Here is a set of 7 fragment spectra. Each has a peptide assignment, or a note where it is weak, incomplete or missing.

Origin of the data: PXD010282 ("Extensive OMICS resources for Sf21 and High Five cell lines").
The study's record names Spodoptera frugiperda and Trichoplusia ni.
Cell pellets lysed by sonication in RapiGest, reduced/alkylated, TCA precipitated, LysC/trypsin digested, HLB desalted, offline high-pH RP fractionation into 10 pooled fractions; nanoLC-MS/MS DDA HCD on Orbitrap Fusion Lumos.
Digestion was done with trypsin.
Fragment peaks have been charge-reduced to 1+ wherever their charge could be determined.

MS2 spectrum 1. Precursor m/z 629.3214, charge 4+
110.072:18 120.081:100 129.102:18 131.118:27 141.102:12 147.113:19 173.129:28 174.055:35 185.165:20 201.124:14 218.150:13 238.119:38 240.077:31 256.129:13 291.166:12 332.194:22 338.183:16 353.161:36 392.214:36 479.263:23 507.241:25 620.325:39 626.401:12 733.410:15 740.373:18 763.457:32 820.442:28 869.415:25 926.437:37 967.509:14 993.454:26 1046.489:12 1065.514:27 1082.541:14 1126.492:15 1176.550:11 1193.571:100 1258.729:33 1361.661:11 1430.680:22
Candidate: TVHIFHNSEQPASVFSILDTGSK, probability 0.99
Backbone bonds with an ion: 13 of 22
Matched peaks: 110.072 Imm-H, 120.081 Imm-F, 129.102 y1-18, 147.113 y1, 173.129 a2, 201.124 b2, 238.119 internal PAS-18, 256.129 internal PAS, 291.166 y3, 338.183 b3, 392.214 y4, 507.241 y5, 620.325 y6, 733.410 y7, 820.442 y8, 967.509 y9, 1065.514 b9, 1176.550 b10-17, 1193.571 b10, 1361.661 b12, 1430.680 b13-18

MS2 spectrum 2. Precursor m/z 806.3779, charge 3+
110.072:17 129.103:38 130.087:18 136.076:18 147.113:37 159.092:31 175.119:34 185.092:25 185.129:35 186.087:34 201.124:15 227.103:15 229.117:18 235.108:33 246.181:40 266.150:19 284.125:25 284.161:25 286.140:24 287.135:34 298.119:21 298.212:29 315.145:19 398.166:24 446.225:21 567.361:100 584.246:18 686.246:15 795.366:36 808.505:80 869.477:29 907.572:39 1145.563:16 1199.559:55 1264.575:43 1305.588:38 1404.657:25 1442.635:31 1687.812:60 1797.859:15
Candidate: ETGQWQPSVVC(cam)GGHFSAVEDVK, probability 0.90
Backbone bonds with an ion: 6 of 21
Matched peaks: 110.072 Imm-H, 129.103 y1-18, 130.087 y1-17, 147.113 y1, 159.092 Imm-W, 246.181 y2, 266.150 internal PSV-18, 284.161 internal PSV, 287.135 internal TGQ, 398.166 b4-18, 584.246 b5-18, 1145.563 y11, 1305.588 y12, 1404.657 y13, 1687.812 y16, 1797.859 y17-18

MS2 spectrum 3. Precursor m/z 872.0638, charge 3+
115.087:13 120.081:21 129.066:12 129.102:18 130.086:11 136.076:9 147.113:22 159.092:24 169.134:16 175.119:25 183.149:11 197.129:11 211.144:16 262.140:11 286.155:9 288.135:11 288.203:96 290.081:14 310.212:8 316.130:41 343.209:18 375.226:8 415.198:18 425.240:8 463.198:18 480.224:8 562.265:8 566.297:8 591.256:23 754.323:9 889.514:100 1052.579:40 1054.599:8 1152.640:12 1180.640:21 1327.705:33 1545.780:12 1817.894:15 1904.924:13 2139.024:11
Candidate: EC(cam)WSFSPGDRPSFTELVEDLDK, probability 0.90
Backbone bonds with an ion: 7 of 21
Matched peaks: 120.081 Imm-F, 129.102 y1-18, 130.086 y1-17, 147.113 y1, 159.092 Imm-W, 262.140 y2, 290.081 b2, 375.226 y3, 1817.894 y16, 1904.924 y17, 2139.024 y19

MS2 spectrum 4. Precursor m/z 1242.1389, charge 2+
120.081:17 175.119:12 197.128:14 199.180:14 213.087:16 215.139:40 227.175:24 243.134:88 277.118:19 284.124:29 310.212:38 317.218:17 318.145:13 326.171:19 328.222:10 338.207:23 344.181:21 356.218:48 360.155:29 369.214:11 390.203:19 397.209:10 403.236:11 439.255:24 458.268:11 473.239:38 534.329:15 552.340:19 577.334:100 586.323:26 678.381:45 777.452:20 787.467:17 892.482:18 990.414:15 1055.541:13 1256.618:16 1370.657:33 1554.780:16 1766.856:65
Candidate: ELLLTFPDAINSNYDVTPYGLK, probability 0.99
Backbone bonds with an ion: 12 of 21
Matched peaks: 120.081 Imm-F, 199.180 internal LL-28, 213.087 internal PD, 215.139 a2, 227.175 internal LL, 243.134 b2, 284.124 internal PDA, 317.218 y3, 318.145 internal PYG, 328.222 a3, 338.207 b3-18, 356.218 b3, 360.155 internal FPD, 397.209 internal PDAI, 552.340 b5-18, 577.334 y5, 678.381 y6, 777.452 y7, 892.482 y8, 1055.541 y9, 1256.618 y11, 1370.657 y12, 1554.780 y14, 1766.856 y16

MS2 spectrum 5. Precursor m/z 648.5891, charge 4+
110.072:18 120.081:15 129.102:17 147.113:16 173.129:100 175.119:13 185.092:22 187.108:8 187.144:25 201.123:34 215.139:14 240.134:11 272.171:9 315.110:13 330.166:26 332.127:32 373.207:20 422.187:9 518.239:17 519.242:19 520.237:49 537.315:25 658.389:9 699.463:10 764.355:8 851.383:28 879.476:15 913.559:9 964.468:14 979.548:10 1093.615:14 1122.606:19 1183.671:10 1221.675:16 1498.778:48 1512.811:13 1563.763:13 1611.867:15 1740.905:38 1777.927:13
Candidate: no confident match

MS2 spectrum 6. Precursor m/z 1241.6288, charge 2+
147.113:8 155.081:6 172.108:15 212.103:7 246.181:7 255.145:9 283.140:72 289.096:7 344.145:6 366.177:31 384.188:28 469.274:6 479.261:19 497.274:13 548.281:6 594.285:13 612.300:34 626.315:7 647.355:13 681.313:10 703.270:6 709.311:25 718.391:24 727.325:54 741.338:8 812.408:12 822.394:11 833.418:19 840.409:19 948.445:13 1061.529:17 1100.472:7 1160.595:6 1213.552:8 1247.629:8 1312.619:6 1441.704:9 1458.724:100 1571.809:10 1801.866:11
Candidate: LAPGQTIDDIPNSVLDDAC(cam)QLVK, probability 0.99
Backbone bonds with an ion: 12 of 22
Matched peaks: 147.113 y1, 246.181 y2, 283.140 internal PGQ, 344.145 internal IDD, 384.188 internal PGQT, 497.274 internal PGQTI, 612.300 internal PGQTID, 626.315 internal PNSVLD, 647.355 y5, 718.391 y6, 833.418 y7, 948.445 y8, 1061.529 y9, 1160.595 y10, 1247.629 y11, 1441.704 y13-17, 1458.724 y13, 1571.809 y14, 1801.866 y16

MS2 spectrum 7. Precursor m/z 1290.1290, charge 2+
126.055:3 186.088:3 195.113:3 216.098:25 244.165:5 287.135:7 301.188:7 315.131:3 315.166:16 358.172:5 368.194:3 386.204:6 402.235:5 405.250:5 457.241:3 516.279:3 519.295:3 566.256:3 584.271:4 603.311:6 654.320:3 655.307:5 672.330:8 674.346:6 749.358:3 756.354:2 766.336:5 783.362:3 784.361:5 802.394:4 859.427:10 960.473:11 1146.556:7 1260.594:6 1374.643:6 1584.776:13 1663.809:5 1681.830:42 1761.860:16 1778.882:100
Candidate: SQVATNAEPPPINNWTGQASNTGPK, probability 0.99
Backbone bonds with an ion: 18 of 24
Matched peaks: 186.088 internal NA, 195.113 internal PP, 216.098 b2, 244.165 y2, 287.135 internal ATN, 301.188 y3, 315.131 internal NAE, 315.166 b3, 358.172 internal ATNA, 368.194 b4-18, 386.204 b4, 402.235 y4, 405.250 internal PPPI, 516.279 y5, 519.295 internal PPPIN, 584.271 b6-17, 603.311 y6, 654.320 b7-18, 655.307 b7-17, 672.330 b7, 674.346 y7, 783.362 b8-18, 859.427 y9, 960.473 y10, 1146.556 y11, 1260.594 y12, 1374.643 y13, 1584.776 y15, 1663.809 y16-18, 1681.830 y16, 1761.860 y17-17, 1778.882 y17